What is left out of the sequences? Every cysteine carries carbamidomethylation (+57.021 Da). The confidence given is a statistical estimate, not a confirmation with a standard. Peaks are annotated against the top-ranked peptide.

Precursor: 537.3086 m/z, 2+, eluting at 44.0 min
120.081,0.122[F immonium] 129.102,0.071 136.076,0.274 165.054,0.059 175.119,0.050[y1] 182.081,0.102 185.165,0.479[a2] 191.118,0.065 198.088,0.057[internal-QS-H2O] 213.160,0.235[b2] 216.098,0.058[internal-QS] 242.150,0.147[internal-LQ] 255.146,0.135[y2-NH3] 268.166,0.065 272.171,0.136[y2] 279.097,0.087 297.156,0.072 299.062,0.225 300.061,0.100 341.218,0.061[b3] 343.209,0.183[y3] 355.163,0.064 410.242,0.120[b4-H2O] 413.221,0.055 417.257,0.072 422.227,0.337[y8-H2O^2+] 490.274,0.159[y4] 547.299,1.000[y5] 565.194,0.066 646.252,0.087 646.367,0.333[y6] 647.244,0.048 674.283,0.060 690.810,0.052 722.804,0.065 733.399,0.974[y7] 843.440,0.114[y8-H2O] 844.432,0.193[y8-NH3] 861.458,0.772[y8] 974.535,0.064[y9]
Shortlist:
1) VLQSVGFAPR [almost certain]
Modified residues: none
Formula: C49H80N14O13
Precursor mass error: -0.3 ppm
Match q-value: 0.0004

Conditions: The peptides come from proteins digested with trypsin. The spectra come from Q Exactive, and fragmentation was by HCD.